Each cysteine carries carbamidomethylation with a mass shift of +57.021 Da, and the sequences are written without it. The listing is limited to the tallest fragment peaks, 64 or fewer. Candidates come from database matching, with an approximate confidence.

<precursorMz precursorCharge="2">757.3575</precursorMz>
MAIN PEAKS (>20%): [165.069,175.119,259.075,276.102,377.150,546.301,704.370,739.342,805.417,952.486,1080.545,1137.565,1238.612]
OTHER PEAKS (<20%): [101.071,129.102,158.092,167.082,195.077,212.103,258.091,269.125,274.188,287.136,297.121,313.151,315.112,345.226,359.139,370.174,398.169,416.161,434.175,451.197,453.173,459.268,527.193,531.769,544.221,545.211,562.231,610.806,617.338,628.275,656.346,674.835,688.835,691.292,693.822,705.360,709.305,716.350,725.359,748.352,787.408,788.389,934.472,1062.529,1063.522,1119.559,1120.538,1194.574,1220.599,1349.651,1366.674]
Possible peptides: {"M(ox)QTGQFTSASNAVR": "99%"}
Modified residues: oxidation on M1 | Formula: C61H100N20O23S | Precursor mass error: +0.9 ppm | Source protein: S-adenosylmethionine carrier 1 (KIW84_071365, A0A9D4ZUQ4) | Observed mass: 1512.700 Da | Order taken from the database: none
Annotation: 101.071 -> imm. Q, 158.092 -> y1-NH3, 175.119 -> y1, 212.103 -> b2-CH4SO, 258.091 -> b2-H2O, 259.075 -> b2-NH3, 269.125 -> int QTG-H2O, 274.188 -> y2, 276.102 -> b2, 287.136 -> int QTG, 313.151 -> b3-CH4SO, 345.226 -> y3, 359.139 -> b3-H2O, 370.174 -> b4-CH4SO, 377.150 -> b3, 416.161 -> b4-H2O, 434.175 -> b4, 459.268 -> y4, 531.769 -> y10-H2O 2+, 544.221 -> b5-H2O, 546.301 -> y5, 562.231 -> b5, 610.806 -> y12-H2O 2+, 617.338 -> y6, 674.835 -> y13-H2O 2+, 691.292 -> b6-H2O, 704.370 -> y7, 709.305 -> b6, 725.359 -> precursor-CH4SO 2+, 748.352 -> precursor-H2O 2+, 787.408 -> y8-H2O, 788.389 -> y8-NH3, 805.417 -> y8, 934.472 -> y9-H2O, 952.486 -> y9, 1062.529 -> y10-H2O, 1063.522 -> y10-NH3, 1080.545 -> y10, 1119.559 -> y11-H2O, 1120.538 -> y11-NH3, 1137.565 -> y11, 1220.599 -> y12-H2O, 1238.612 -> y12, 1349.651 -> y13-NH3, 1366.674 -> y13

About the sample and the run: Sample from Lathyrus oleraceus. Recorded for this sample: material: chloroplast membrane fraction; extract: sucrose gradient membrane fraction, in-gel tryptic digest. Proteins were subjected to digestion with trypsin. Note that the instrument was Orbitrap Eclipse.